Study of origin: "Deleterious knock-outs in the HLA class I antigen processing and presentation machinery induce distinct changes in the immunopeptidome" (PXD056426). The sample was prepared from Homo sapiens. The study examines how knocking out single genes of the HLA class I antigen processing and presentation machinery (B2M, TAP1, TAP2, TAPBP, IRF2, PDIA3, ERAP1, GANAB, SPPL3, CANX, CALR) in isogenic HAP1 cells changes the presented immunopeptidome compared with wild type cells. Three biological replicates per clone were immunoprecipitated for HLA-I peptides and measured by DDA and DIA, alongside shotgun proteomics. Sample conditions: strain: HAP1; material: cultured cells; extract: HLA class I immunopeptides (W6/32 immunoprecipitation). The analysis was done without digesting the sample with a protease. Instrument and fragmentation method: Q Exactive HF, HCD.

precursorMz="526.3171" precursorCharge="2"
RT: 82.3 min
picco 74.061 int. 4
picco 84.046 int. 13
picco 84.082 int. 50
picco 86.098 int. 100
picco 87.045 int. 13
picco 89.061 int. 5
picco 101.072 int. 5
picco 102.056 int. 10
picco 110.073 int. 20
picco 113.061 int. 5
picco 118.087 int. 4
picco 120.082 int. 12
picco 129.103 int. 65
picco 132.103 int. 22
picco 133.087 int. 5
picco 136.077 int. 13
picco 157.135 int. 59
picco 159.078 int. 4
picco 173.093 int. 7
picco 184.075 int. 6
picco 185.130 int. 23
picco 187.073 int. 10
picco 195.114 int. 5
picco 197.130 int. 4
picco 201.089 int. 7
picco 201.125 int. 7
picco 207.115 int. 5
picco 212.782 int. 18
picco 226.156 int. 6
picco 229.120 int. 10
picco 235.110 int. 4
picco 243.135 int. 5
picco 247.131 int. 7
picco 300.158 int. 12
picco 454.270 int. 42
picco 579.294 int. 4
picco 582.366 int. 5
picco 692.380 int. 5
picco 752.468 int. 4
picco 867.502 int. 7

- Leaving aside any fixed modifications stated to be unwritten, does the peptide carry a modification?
  No, none.

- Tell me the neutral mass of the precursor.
  Using (m/z − 1.00728) × 2, the mass is 1050.620 Da.

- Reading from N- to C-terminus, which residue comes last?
  Leucine or isoleucine, written L/I.

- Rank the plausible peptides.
  ALDGLKPPQL
Conf.: 0.99

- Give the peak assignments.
  132.103: y1 +L | 454.270: y4 +PPQ | 582.366: y5 +K | 752.468: y7 +GL | 867.502: y8 +D | 185.130: b2 +AL | 300.158: b3 +D | 243.135: y2-NH3 | 157.135: a2 | 195.114: internal-PP | 201.125: internal-LD-CO | 226.156: internal-KP | 229.120: internal-LD | 84.046: Imm-Q-NH3 | 84.082: Imm-K-NH3 | 86.098: Imm-L/I | 101.072: Imm-Q

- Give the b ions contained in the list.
  b2 and b3.

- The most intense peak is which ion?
  The peak at m/z 86.098 is Imm-L/I: the immonium ion of leucine or isoleucine.